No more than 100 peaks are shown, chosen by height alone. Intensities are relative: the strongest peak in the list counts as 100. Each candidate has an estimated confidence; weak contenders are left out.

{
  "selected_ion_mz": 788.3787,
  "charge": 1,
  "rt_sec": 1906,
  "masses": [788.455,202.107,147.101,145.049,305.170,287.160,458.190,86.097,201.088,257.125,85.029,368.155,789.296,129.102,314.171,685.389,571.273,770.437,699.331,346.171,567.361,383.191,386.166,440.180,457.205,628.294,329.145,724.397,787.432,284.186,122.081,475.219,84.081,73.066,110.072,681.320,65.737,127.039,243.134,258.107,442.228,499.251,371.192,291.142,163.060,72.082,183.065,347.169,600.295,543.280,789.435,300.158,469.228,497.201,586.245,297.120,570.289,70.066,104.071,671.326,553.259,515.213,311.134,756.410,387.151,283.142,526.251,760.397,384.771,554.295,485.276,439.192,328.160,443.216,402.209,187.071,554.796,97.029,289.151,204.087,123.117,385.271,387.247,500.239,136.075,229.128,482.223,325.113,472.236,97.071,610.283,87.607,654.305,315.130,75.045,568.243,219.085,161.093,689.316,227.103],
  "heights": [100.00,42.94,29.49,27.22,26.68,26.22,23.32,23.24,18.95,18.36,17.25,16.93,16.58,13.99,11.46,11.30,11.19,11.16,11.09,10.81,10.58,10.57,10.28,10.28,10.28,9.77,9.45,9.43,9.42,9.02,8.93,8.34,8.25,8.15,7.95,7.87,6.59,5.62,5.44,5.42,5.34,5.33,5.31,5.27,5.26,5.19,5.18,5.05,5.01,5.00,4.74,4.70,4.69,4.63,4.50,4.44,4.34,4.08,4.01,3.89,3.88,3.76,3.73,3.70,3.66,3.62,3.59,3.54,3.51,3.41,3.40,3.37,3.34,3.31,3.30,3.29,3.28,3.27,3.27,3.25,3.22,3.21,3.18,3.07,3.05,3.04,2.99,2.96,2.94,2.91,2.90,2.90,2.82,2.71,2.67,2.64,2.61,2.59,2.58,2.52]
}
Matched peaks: 161.093 = y2 +AA; 289.151 = y4 +AG; 346.171 = y5 +G; 475.219 = y6 +E; 201.088 = b2 +AE; 314.171 = b3 +I; 443.216 = b4 +E; 500.239 = b5 +G; 571.273 = b6 +A; 628.294 = b7 +G; 699.331 = b8 +A; 457.205 = y6-H2O; 570.289 = y7-H2O; 482.223 = b5-H2O; 553.259 = b6-H2O; 610.283 = b7-H2O; 681.320 = b8-H2O; 543.280 = a6; 600.295 = a7; 257.125 = internal-GAGA; 258.107 = internal-EGA; 300.158 = internal-IEG; 315.130 = internal-EGAG; 371.192 = internal-IEGA; 86.097 = immonium L/I
Candidate peptides: {"AEIEGAGAA": "near certain"}
Calculated monoisotopic mass: 787.3712 Da; Precursor error: +0.3 ppm; Matched intensity: 23%; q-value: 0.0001; Order not fixed by the main ion series: A1-E2

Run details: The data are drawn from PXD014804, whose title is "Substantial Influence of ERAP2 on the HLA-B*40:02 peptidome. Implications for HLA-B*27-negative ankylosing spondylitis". The sample was prepared from Homo sapiens. Conditions of this sample: strain: HMy2.C1R transfected with HLA-B*40:02; material: B lymphoblastoid cells; extract: HLA class I-bound peptides (W6/32 immunoaffinity, acid elution). The peptides under study were measured in the absence of a protease digestion step. Spectra were acquired by HCD fragmentation; the instrument was Q Exactive.